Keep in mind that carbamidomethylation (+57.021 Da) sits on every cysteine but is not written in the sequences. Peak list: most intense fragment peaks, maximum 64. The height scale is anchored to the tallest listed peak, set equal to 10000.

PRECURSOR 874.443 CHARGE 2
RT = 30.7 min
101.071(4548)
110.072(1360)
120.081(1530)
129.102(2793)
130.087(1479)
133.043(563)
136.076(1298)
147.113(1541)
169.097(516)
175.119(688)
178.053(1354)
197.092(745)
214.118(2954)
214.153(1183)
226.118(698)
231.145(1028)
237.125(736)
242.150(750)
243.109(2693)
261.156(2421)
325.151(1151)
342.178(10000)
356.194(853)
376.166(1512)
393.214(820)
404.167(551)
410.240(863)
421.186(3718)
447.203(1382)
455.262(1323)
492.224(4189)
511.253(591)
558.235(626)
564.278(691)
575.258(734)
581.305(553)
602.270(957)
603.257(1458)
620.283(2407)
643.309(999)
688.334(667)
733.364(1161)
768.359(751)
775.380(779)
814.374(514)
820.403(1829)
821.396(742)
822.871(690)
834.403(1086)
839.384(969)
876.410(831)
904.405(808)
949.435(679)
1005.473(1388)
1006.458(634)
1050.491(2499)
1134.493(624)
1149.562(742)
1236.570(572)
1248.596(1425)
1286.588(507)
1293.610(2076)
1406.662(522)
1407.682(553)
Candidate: VNQIGSVTESIQ[Deamidated]ACKL
Estimated probability: 40%
Could also be: VNQIGSVTESLQ[Deamidated]ACKL 40%; VNQIGSVTESIQACKL isolated at M+1 5%
Ion assignments, assuming the first:
101.071(4548) = immonium Q
110.072(1360) = ?
120.081(1530) = ?
129.102(2793) = ?
130.087(1479) = ?
133.043(563) = immonium C(cam)
136.076(1298) = ?
147.113(1541) = ?
169.097(516) = ?
175.119(688) = ?
178.053(1354) = ?
197.092(745) = b2-NH3
214.118(2954) = b2
214.153(1183) = ?
226.118(698) = ?
231.145(1028) = ?
237.125(736) = ?
242.150(750) = ?
243.109(2693) = ?
261.156(2421) = ?
325.151(1151) = b3-NH3
342.178(10000) = b3
356.194(853) = internal NQI
376.166(1512) = ?
393.214(820) = ?
404.167(551) = ?
410.240(863) = ?
421.186(3718) = ?
447.203(1382) = ?
455.262(1323) = b4
492.224(4189) = ?
511.253(591) = ?
558.235(626) = ?
564.278(691) = ?
575.258(734) = ?
581.305(553) = b6-H2O
602.270(957) = ?
603.257(1458) = ?
620.283(2407) = ?
643.309(999) = ?
688.334(667) = ?
733.364(1161) = ?
768.359(751) = ?
775.380(779) = ?
814.374(514) = ?
820.403(1829) = ?
821.396(742) = ?
822.871(690) = ?
834.403(1086) = ?
839.384(969) = ?
876.410(831) = ?
904.405(808) = ?
949.435(679) = ?
1005.473(1388) = ?
1006.458(634) = ?
1050.491(2499) = ?
1134.493(624) = ?
1149.562(742) = y10
1236.570(572) = ?
1248.596(1425) = ?
1286.588(507) = ?
1293.610(2076) = y12
1406.662(522) = ?
1407.682(553) = ?

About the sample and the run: Species sampled: Homo sapiens. Macrophage culture supernatants separated by size-exclusion centrifugation: 100 kDa retentate (extracellular vesicles) and 10 kDa-concentrated flow-through (rest-secretome); proteins digested and analysed by LC-MS/MS on a Q Exactive. Experimental condition: material: macrophage secretome; strain: primary macrophages; method: LC-MS/MS, Q Exactive. Fragmentation = HCD.